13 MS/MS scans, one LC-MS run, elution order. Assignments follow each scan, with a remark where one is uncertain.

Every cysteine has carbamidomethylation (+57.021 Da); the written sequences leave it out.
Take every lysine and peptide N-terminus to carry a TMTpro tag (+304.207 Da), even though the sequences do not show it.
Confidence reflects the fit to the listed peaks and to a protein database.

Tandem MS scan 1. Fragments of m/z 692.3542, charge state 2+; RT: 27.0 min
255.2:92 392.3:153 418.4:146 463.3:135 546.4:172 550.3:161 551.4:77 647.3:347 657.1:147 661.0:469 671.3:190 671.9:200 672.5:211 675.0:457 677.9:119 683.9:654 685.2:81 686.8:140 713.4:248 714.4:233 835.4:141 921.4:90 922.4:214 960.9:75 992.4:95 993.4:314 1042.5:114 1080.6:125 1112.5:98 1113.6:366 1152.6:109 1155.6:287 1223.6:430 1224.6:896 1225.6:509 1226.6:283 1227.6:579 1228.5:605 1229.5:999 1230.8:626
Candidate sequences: {"SASYPCAAPR": "80%", "anything else": "20%"}
Fragment annotation: 671.3 [y6], 921.4 [y8], 992.4 [y9], 392.3 [b1], 463.3 [b2], 550.3 [b3], 713.4 [b4], 1112.5 [b8], 255.2 [y2-NH3], 551.4 [b3+i]

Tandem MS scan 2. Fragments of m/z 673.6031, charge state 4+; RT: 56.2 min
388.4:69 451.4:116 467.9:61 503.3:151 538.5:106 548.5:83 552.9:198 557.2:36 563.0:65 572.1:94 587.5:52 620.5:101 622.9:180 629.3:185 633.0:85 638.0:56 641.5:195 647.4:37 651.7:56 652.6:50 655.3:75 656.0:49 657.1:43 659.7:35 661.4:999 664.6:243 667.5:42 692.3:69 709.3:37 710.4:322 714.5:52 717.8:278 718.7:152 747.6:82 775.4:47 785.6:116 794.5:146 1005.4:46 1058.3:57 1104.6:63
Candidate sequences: {"GCPEDAAVCAVDKN(+0.98)GSK": "95%"}
Precursor error: +0.3 ppm
Source protein: Cation-independent mannose-6-phosphate receptor (IGF2R, P11717)
Fragment annotation: 451.4 [y1], 538.5 [y2], 710.4 [y4], 572.1 [y5(2+)], 629.3 [y6(2+)], 714.5 [y8(2+)], 794.5 [y9(2+)], 1005.4 [b7], 503.3 [b7(2+)], 1104.6 [b8], 552.9 [b8(2+)], 633.0 [b9(2+)], 717.8 [b11(2+)], 775.4 [b12(2+)], 785.6 [y9-H2O(2+)]

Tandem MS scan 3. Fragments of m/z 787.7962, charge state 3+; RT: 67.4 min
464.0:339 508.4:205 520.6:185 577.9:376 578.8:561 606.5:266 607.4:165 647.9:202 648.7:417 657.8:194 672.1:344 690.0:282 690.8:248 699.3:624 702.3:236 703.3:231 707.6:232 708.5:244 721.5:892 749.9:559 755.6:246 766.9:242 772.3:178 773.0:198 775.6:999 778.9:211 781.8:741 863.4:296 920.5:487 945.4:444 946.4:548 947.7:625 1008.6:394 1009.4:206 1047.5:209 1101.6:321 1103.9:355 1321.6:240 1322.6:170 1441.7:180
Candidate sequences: {"TLRPGEVTALVGPNGSGK": "70%", "anything else": "30%"}
Fragment annotation: 508.4 [y2], 863.4 [y6], 920.5 [y7], 702.3 [y12(2+)], 766.9 [y13(2+)], 772.3 [b4], 672.1 [b10(2+)], 1441.7 [b11], 721.5 [b11(2+)], 749.9 [b12(2+)], 606.5 [b9-H2O(2+)], 781.8 [parent-H2O(3+)]

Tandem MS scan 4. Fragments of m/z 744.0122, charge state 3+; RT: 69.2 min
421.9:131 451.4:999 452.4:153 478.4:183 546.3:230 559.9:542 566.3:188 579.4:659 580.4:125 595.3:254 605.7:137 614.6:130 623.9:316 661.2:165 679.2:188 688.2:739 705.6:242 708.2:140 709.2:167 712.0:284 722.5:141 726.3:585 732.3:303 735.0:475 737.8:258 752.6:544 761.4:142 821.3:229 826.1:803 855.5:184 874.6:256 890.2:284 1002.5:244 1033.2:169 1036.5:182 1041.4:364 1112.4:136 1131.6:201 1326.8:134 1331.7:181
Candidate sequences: {"GIAAQPLYAGYCN(+0.98)HENM(+15.99)": "50%", "GIAAQPLYAGYCNHEN(+0.98)M(+15.99)": "40%"}
These differ only in where the modification sits.
Source protein: Beta-hexosaminidase subunit beta (HEXB, P07686)
Fragment annotation under the best match: 546.3 [y4], 661.2 [y5], 821.3 [y6], 1041.4 [y8], 1112.4 [y9], 559.9 [b8(2+)], 595.3 [b9(2+)], 623.9 [b10(2+)], 705.6 [b11(2+)], 1033.2 [b16(2+)]

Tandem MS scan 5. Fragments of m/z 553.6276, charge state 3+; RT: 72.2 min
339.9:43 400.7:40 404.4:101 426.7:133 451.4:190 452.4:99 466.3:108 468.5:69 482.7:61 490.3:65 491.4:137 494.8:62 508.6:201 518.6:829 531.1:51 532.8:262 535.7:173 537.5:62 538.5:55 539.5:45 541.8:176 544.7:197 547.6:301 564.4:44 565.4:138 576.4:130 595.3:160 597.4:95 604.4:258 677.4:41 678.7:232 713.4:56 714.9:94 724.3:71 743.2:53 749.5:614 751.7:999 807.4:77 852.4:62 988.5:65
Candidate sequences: {"FILEQEEYQR": "99%"}
Precursor error: -1.6 ppm
Fragment annotation: 466.3 [y3], 595.3 [y4], 724.3 [y5], 852.4 [y6], 426.7 [y6(2+)], 491.4 [y7(2+)], 604.4 [y9(2+)], 565.4 [b2], 807.4 [b4], 404.4 [b4(2+)], 468.5 [b5(2+)], 532.8 [b6(2+)], 597.4 [b7(2+)], 743.2 [b9(2+)], 537.5 [a2], 678.7 [b8(2+) or b3]

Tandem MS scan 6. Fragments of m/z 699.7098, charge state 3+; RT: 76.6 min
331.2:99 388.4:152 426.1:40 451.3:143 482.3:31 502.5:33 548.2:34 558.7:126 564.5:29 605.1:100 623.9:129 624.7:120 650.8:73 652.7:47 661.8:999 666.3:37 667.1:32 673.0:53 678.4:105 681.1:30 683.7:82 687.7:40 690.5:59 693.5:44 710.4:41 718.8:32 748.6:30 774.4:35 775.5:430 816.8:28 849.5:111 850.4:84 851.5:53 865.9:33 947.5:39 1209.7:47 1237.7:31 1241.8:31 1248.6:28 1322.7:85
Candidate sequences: {"AGDISCN(+0.98)ADINPLK": "95%"}
Precursor error: +0.3 ppm
Source protein: Integrin alpha-2 (ITGA2, P17301)
Fragment annotation: 451.3 [y1], 564.5 [y2], 388.4 [y4(2+)], 502.5 [y6(2+)], 748.6 [b5], 1209.7 [b9], 605.1 [b9(2+)], 1322.7 [b10], 331.2 [y3(2+) or b4(2+)], 661.8 [y3 or b10(2+)], 775.5 [y4 or y11(2+)]

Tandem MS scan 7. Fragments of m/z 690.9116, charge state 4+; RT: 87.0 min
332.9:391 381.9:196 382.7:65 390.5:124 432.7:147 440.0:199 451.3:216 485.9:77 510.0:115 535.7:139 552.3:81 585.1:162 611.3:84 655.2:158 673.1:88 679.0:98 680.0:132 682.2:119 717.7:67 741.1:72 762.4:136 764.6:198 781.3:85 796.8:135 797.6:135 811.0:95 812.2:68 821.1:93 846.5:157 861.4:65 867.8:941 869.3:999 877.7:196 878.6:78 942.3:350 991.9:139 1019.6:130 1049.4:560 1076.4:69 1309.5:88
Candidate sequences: {"DRLPLAVVGSNTIIEVN(+0.98)GKR": "90%"}
Precursor error: +0.7 ppm
Source protein: Septin-7 (SEPTIN7, Q16181)
Fragment annotation: 332.9 [y3(2+)], 390.5 [y4(2+)], 440.0 [y5(2+)], 796.8 [y12(2+)], 846.5 [y13(2+)], 781.3 [y19(3+)], 485.9 [b6(2+)], 535.7 [b7(2+)], 585.1 [b8(2+)], 764.6 [b12(2+)], 821.1 [b13(2+)], 877.7 [b14(2+)], 942.3 [b15(2+)], 991.9 [b16(2+)], 1049.4 [b17(2+)], 762.4 [y4-NH3], 861.4 [y5-NH3], 812.2 [b13-H2O(2+)]

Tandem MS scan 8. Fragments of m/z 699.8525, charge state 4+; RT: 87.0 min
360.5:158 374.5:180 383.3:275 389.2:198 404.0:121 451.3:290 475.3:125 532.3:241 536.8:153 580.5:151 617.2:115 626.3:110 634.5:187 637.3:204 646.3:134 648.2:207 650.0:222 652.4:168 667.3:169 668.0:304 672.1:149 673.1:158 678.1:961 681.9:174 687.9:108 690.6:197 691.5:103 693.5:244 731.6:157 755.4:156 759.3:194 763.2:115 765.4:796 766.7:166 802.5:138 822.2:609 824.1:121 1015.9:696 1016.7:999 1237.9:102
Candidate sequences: {"VM(+15.99)TIPYQPMPASSPVICAGGQDR selected as M+1": "90%"}
Source protein: Poly(rC)-binding protein 1 (PCBP1, Q15365)
Fragment annotation: 475.3 [y4], 532.3 [y5], 763.2 [y7], 536.8 [y10(2+)], 580.5 [y11(2+)], 822.2 [y16(2+)], 1015.9 [y19(2+)], 652.4 [b3], 765.4 [b4], 634.5 [b3-H2O]

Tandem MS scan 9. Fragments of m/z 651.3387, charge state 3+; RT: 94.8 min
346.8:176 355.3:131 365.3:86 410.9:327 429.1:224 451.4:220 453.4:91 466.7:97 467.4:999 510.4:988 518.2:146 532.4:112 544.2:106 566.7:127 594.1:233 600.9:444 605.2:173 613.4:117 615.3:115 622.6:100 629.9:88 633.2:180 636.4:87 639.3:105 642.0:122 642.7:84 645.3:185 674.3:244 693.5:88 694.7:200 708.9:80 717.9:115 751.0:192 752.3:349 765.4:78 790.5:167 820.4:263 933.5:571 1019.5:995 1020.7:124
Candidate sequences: {"QVCQLPGLFSYAQH": "99%"}
Precursor error: -0.2 ppm
Source protein: Mitochondrial carrier homolog 2 (MTCH2, Q9Y6C9)
Fragment annotation: 355.3 [y3], 518.2 [y4], 605.2 [y5], 752.3 [y6], 1019.5 [y9], 510.4 [y9(2+)], 566.7 [y10(2+)], 532.4 [b2], 820.4 [b4], 410.9 [b4(2+)], 933.5 [b5], 467.4 [b5(2+)], 544.2 [b7(2+)], 600.9 [b8(2+)], 717.9 [b10(2+)], 708.9 [b10-H2O(2+)], 790.5 [b11-H2O(2+)], 674.3 [b3-H2O or b9(2+)], 645.3 [parent-H2O(3+)]

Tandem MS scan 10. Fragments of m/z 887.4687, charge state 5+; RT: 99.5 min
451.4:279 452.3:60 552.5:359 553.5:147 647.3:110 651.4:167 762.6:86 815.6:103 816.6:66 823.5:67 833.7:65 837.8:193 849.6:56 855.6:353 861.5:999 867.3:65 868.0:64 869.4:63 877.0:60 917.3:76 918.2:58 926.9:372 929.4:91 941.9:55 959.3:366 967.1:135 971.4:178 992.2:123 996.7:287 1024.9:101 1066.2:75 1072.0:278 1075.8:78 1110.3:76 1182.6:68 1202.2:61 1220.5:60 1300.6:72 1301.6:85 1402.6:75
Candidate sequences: {"VNDASVNTDPATSASTVDVKPSPSAAEADFDIVTK selected as M+1": "80%", "anything else": "20%"}
Fragment annotation: 451.4 [y1], 552.5 [y2], 651.4 [y3], 926.9 [y15(2+)], 833.7 [y18(3+)], 929.4 [y21(3+)], 1072.0 [y26(3+)], 1110.3 [y27(3+)], 1220.5 [b9], 1300.6 [b10-NH3], 959.3 [b17-H2O(2+)], 452.3 [y1+i], 553.5 [y2+i]

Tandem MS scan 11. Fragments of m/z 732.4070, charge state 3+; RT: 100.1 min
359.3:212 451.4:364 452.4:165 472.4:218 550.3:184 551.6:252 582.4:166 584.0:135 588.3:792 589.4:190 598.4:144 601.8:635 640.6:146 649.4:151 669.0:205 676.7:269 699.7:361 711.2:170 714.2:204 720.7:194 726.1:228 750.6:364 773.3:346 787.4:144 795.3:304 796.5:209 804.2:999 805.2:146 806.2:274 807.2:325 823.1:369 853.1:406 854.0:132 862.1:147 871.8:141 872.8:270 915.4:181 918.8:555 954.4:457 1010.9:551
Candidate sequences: {"GPEPPPTGELQDSILALR selected as M+1": "90%"}
Source protein: Codanin-1 (CDAN1, Q8IWY9)
Fragment annotation: 359.3 [y3], 472.4 [y4], 787.4 [y7], 915.4 [y8], 804.2 [y15(2+)], 588.3 [b3], 584.0 [b9(2+)], 640.6 [b10(2+)], 862.1 [b14(2+)], 918.8 [b15(2+)], 954.4 [b16(2+)], 1010.9 [b17(2+)], 853.1 [b14-H2O(2+)], 589.4 [b3+i]

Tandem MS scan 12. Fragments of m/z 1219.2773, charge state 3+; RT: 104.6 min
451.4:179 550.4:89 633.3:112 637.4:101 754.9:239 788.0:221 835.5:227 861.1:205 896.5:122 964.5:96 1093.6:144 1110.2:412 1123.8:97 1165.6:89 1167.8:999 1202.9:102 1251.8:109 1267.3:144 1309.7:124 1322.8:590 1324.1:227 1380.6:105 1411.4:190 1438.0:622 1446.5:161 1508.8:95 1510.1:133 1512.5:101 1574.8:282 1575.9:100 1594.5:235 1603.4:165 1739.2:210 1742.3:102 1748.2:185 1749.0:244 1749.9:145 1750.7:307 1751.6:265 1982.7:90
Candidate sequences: {"TNISDEESEQATEMLVHN(+0.98)AQNLMQSVK": "99%"}
Precursor error: +2.7 ppm
Source protein: Vinculin (VCL, P18206)
Fragment annotation: 451.4 [y1], 550.4 [y2], 637.4 [y3], 896.5 [y5], 1123.8 [y7], 1251.8 [y8], 1322.8 [y9], 1438.0 [y10], 1574.8 [y11], 788.0 [y11(2+)], 1411.4 [y22(2+)], 1512.5 [y24(2+)], 633.3 [b3], 835.5 [b5], 964.5 [b6], 1093.6 [b7], 1309.7 [b9], 1508.8 [b11], 1167.8 [b18(2+)], 1267.3 [b20(2+)], 1324.1 [b21(2+)], 1380.6 [b22(2+)], 1446.5 [b23(2+)], 1510.1 [b24(2+)], 1603.4 [b26(2+)], 861.1 [b13-H2O(2+)], 1594.5 [b26-H2O(2+)], 1110.2 [y17(2+) or b17(2+)], 1575.9 [y11+i]

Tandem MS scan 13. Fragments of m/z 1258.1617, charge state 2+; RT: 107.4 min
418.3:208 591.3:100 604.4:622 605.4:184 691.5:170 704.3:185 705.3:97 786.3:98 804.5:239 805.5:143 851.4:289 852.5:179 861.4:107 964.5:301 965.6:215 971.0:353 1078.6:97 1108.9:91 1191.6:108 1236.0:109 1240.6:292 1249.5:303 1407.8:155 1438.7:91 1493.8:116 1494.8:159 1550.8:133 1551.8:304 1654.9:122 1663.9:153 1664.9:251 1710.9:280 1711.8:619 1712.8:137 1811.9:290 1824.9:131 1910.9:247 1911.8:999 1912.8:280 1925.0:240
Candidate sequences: {"IADSIGCSTN(+0.98)NILFLTDVTR": "65%", "IADSIGCSTNN(+0.98)ILFLTDVTR": "25%"}
Source protein: Enolase-phosphatase E1 (ENOPH1, Q9UHY7)
Fragment annotation under the best match: 591.3 [y5], 851.4 [y7], 964.5 [y8], 1407.8 [y12], 1494.8 [y13], 1654.9 [y14], 1711.8 [y15], 1824.9 [y16], 1911.8 [y17], 418.3 [b1], 604.4 [b3], 691.5 [b4], 804.5 [b5], 861.4 [b6], 1438.7 [b11], 1551.8 [b12], 1664.9 [b13], 1811.9 [b14], 1925.0 [b15], 786.3 [b5-H2O], 704.3 [y6 or y12(2+)], 1191.6 [y10 or b9-H2O], 1249.5 [parent-H2O(2+)], 605.4 [b3+i], 805.5 [b5+i], 852.5 [y7+i], 965.6 [y8+i], 1712.8 [y15+i], 1912.8 [y17+i]

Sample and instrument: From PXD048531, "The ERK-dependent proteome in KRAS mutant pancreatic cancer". Sample organism: Homo sapiens. The sample: material: cultured cells; health: pancreatic ductal adenocarcinoma (KRAS mutant); extract: total peptides (global proteome); multiplexed conditions: SCH772984 1 uM vs vehicle (DMSO), 1 h and 24 h; fraction: 16. Protein cleavage by trypsin. MS instrument: Orbitrap Fusion Lumos | fragmentation: CID. Fragment m/z values are accurate only to about 0.5.